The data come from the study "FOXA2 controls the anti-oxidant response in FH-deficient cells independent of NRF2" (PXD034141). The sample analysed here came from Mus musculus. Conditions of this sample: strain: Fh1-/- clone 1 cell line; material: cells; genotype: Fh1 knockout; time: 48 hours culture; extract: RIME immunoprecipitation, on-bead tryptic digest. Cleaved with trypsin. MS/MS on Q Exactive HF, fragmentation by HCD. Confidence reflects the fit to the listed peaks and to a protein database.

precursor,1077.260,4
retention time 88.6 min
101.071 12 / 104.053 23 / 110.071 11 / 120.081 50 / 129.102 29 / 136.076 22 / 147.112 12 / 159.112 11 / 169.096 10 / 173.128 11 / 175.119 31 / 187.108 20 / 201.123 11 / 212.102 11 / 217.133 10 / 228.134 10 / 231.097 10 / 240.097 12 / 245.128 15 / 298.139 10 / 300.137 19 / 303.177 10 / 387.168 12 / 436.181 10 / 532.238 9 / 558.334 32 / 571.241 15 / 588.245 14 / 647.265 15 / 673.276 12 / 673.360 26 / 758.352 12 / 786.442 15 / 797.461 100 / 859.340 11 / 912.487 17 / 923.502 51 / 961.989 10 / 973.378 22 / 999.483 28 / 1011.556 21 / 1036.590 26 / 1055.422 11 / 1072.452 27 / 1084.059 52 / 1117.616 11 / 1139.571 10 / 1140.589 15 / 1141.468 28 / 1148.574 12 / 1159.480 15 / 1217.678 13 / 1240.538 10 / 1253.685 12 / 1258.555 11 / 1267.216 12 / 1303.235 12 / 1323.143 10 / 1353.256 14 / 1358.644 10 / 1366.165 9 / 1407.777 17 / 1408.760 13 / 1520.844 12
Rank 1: VSEQNDADNVSVMSVSSNFEPFATDDLGNTVIHLDQALAR
Conf.: very likely, 90%
Modified residues: none; Molecular formula: C182H285N51O68S; Calculated monoisotopic mass: 4305.0132 Da; Bond coverage: 19 of 39; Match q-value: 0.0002; Protein match: Pericentriolar material 1 protein (Pcm1, Q9R0L6); Location: 1482-1521; Species: Mus musculus; Measured neutral mass: 4305.011 Da; Residues the ladder does not order: V1-S2, E3-D6, A7-D8, M13-V15, S16-F19, P21-F22, A23-D26, G28-V31, Q36-A39
Peak annotations: y1 at 175.119 | y5 at 558.334 | y6 at 673.360 | y7 at 786.442 | y8 at 923.502 | y9 at 1036.590 | y13 at 1407.777 | y14 at 1520.844 | y18++ at 961.989 | y20++ at 1084.059 | y21++ at 1148.574 | y25++ at 1366.165 | b2 at 187.108 | b6 at 673.276 | b8 at 859.340 | b9 at 973.378 | b10 at 1072.452 | b11 at 1159.480 | b12 at 1258.555 | y21-H2O++ at 1139.571 | b2-H2O at 169.096 | b3-H2O at 298.139 | b10-NH3 at 1055.422 | b11-H2O at 1141.468 | b12-H2O at 1240.538 | a2 at 159.112 | int. TV-CO at 173.128 | int. TV at 201.123 | int. PF-CO at 217.133 | int. PF at 245.128 | int. SSNF at 436.181 | int. PFATD at 532.238 | int. PFATDD at 647.265 | imm. Q at 101.071 | imm. M at 104.053 | imm. H at 110.071 | imm. F at 120.081